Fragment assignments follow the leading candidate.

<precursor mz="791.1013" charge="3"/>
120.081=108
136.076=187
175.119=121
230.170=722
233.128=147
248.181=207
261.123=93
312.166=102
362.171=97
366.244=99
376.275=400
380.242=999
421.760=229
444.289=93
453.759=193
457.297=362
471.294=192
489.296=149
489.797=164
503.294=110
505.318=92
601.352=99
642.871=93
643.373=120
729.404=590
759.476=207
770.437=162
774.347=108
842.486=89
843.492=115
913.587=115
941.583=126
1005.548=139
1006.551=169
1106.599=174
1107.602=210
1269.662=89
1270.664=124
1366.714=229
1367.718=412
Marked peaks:
mz,ion
175.119,y1
729.404,y7
842.486,y8
1005.548,y9
1106.599,y10
1269.662,y11
1366.714,y12
759.476,b3
380.242,b3++
453.759,b4++
503.294,b5++
312.166,y3-NH3
941.583,b5-CH4SO
233.128,int(PY-CO)
261.123,int(PY)
362.171,int(PYT)
120.081,imm. F
136.076,imm. Y
230.170,cleaved tag
1006.551,y9 M+1
1107.602,y10 M+1
1270.664,y11 M+1
Interpretation: (tmt)-K(tmt)GDM(ox)VPYTYLPFGVGPR - almost certain
Formula: C105[13C]8H173N23[15N]2O28S; Monoisotopic mass: 2370.2812 Da; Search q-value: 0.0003; Organism: Drosophila melanogaster; Observed mass: 2370.282 Da

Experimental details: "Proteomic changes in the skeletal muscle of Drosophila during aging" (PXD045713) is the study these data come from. Sample from Drosophila melanogaster. Proteins were subjected to digestion with trypsin. Fragmentation: HCD; instrument: Orbitrap Fusion.